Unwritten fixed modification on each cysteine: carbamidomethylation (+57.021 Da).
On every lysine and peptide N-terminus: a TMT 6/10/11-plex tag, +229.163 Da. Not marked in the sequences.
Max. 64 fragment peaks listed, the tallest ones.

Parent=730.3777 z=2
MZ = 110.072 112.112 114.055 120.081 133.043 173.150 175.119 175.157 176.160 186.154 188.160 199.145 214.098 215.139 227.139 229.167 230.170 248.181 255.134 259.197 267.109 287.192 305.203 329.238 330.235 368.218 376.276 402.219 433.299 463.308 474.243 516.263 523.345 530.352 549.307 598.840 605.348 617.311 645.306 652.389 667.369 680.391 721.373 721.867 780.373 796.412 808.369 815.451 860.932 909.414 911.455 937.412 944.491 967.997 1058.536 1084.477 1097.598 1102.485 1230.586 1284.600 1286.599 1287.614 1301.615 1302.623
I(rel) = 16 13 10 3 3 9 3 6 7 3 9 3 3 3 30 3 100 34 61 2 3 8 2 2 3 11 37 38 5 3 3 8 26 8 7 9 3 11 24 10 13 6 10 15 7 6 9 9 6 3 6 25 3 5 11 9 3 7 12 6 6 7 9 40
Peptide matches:
#1 GDNEYEFK [99%]
Formula: C60[13C]8H100N12[15N]2O21 | Protein's organism: Oreochromis niloticus | Order not shown by the fragments: none
What each peak is: 376.28 = y(1) | 523.35 = y(2) | 652.39 = y(3) | 815.45 = y(4) | 944.49 = y(5) | 1058.54 = y(6) | 287.19 = b(1) | 402.22 = b(2) | 516.26 = b(3) | 645.31 = b(4) | 808.37 = b(5) | 937.41 = b(6) | 1084.48 = b(7) | 259.20 = a(1) | 617.31 = a(4) | 780.37 = a(5) | 909.41 = a(6) | 721.37 = precursor-18^2 | 721.87 = precursor-17^2 | 120.08 = Imm-F | 230.17 = intact tag

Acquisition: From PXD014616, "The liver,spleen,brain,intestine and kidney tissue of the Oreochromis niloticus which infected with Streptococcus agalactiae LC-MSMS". Species sampled: Oreochromis niloticus niloticus. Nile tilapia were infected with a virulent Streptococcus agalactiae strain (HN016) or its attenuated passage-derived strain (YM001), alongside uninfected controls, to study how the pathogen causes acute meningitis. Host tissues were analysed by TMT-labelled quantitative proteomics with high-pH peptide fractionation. Sample details: fraction: 5. Enzyme used for proteolysis: trypsin. Mass spectrometer Q Exactive, fragmentation HCD.